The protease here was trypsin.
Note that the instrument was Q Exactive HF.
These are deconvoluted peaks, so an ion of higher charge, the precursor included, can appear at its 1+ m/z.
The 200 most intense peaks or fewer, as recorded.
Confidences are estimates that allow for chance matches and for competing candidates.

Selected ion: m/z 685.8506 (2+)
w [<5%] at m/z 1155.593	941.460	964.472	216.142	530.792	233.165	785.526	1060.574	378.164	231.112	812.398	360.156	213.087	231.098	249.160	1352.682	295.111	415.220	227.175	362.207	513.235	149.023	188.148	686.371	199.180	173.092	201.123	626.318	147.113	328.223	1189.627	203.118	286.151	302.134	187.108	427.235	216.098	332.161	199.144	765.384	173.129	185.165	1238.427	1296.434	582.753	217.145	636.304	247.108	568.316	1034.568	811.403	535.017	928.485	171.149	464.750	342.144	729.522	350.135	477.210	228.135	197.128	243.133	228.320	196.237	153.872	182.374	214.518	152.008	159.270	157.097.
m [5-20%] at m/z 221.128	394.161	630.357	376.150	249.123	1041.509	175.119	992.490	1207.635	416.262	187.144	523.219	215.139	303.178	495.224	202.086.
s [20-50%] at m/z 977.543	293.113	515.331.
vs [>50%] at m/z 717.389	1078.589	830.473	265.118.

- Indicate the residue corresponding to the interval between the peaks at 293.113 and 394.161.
  They sit 101.048 apart, and that matches threonine (T) (residue mass 101.048).

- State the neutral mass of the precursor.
  First m/z − 1.00728, then × 2: 1369.687 Da.

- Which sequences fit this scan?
  #1 YETFISDVLQR (99%)

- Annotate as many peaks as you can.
  173.129 IS-CO internal, 175.119 y1, 201.123 IS internal, 213.087 ET-H2O internal, 221.128 TF-CO internal, 231.098 ET internal, 231.112 TF-H2O internal, 249.123 TF internal, 265.118 a2, 286.151 y2-NH3, 293.113 b2, 302.134 SDV internal, 303.178 y2, 360.156 ETF-H2O internal, 362.207 TFI internal, 376.150 b3-H2O, 378.164 ETF internal, 394.161 b3, 415.220 ISDV internal, 416.262 y3, 515.331 y4, 523.219 b4-H2O, 530.792 y9-H2O²⁺, 630.357 y5, 636.304 b5-H2O, 717.389 y6, 830.473 y7, 977.543 y8, 1060.574 y9-H2O, 1078.589 y9, 1189.627 y10-H2O, 1207.635 y10